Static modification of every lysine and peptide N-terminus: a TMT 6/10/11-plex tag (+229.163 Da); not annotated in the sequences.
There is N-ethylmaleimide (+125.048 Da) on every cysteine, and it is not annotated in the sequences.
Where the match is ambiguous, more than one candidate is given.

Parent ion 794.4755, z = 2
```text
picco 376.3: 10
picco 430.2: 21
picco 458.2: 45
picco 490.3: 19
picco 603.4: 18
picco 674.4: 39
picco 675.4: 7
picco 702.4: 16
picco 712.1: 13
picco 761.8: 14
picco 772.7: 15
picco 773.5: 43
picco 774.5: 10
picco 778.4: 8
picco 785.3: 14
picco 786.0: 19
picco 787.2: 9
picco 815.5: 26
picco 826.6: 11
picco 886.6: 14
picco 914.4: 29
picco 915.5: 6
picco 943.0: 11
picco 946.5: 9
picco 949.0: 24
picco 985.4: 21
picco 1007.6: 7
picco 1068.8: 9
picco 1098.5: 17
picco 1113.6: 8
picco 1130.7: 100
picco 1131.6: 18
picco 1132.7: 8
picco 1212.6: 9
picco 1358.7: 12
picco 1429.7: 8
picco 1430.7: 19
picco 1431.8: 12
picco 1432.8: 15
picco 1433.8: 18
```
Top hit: CPFIVALNK (confidence 99%)
Modified residues: only the fixed ones | Molecular formula: C69[13C]8H124N14[15N]2O17S | Theoretical neutral mass: 1586.9260 Da | Error: +6.6 ppm | Bond coverage: 7 of 8 | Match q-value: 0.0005 | Protein match: Eukaryotic translation initiation factor 5B (Eif5b, Q05D44) | Position in protein: 745-753 | Order not shown by the fragments: P2-F3
Fragment matches: y1+ 376.3, a1+ 430.2, b1+ 458.2, y2+ 490.3, y3+ 603.4, y4+ 674.4, y4+ isotope 675.4, b3+ 702.4, y5+ 773.5, y5+ isotope 774.5, parent-H2O++ 785.3, b4+ 815.5, y6+ 886.6, b5+ 914.4, b5+ isotope 915.5, b6+ 985.4, b7+ 1098.5, y8-NH3+ 1113.6, y8+ 1130.7, y8+ isotope 1131.6, b8+ 1212.6

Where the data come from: Derived from Mus musculus. Protease used: trypsin. Instrument used: LTQ Orbitrap Velos. Fragmentation used: CID. The fragment scans are low resolution (about ±0.5 m/z).